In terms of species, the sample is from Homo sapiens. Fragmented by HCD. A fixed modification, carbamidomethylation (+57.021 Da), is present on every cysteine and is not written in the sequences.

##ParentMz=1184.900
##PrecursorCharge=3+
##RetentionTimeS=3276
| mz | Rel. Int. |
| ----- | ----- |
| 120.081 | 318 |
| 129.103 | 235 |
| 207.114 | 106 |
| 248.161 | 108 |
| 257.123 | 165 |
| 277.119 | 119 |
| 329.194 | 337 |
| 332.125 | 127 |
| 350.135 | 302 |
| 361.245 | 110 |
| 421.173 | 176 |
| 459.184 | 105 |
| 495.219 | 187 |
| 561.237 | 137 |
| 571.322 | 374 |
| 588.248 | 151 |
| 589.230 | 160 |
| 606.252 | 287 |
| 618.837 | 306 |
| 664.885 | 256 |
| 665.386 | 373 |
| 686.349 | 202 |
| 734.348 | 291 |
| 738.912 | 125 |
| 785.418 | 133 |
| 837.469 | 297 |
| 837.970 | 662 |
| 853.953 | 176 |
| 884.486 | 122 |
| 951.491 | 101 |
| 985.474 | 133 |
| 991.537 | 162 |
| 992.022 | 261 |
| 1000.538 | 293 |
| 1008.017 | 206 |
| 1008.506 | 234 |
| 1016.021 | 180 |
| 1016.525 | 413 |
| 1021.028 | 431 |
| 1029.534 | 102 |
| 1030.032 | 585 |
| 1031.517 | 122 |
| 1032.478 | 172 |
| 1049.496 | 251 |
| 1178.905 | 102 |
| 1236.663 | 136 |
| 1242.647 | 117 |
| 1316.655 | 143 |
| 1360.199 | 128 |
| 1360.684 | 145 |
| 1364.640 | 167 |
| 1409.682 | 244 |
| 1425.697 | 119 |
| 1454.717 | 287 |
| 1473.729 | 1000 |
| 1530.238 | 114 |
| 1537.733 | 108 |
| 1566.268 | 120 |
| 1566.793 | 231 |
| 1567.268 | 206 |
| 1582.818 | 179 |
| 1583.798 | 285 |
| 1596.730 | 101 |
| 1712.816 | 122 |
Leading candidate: none found